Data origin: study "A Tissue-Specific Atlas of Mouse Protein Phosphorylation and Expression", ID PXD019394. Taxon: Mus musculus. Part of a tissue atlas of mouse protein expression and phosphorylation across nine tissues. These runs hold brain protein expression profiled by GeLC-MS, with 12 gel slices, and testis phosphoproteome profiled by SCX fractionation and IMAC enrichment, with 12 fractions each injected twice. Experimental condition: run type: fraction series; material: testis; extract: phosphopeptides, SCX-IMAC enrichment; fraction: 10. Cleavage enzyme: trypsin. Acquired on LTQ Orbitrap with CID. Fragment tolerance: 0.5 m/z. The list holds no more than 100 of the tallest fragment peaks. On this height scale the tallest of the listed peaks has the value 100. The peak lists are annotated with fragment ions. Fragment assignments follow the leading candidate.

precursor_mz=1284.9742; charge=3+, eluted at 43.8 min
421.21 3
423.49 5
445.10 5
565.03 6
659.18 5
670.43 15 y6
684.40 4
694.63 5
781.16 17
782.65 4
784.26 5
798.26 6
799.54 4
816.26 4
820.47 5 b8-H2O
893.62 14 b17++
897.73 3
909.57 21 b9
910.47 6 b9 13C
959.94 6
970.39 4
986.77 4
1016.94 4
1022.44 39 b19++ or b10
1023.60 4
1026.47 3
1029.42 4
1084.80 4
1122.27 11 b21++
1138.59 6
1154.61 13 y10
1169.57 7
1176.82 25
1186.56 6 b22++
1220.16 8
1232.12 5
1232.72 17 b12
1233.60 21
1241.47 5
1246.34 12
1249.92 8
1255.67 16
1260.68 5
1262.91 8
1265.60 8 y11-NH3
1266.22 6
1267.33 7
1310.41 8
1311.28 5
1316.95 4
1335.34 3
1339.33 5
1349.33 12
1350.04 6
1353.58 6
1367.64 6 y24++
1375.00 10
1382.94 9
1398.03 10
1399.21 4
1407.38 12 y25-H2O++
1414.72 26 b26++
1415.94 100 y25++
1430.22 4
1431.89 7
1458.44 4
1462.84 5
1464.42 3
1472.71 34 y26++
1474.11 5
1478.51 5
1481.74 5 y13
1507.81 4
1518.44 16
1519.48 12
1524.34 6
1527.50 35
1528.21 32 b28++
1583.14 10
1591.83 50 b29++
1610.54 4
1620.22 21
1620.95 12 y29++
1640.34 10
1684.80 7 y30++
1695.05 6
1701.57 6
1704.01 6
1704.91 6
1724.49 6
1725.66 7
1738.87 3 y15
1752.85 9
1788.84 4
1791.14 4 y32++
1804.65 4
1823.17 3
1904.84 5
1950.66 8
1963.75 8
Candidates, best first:
1. KGSPDQPQALPLPEQAQEQ(deam)AQEQAQEQVQPKPLES: 0.30
2. KGSPDQPQALPLPEQAQEQAQEQAQEQVQPKPLES isolated at M+1: 0.25
3. KGSPDQPQALPLPEQ(deam)AQEQAQEQAQEQVQPKPLES: 0.15
4. KGSPDQPQALPLPEQAQ(deam)EQAQEQAQEQVQPKPLES: 0.15
Protein match: Apolipoprotein A-IV (Apoa4, P06728); Location: 361-395; Organism: Mus musculus; Neutral mass: 3851.901 Da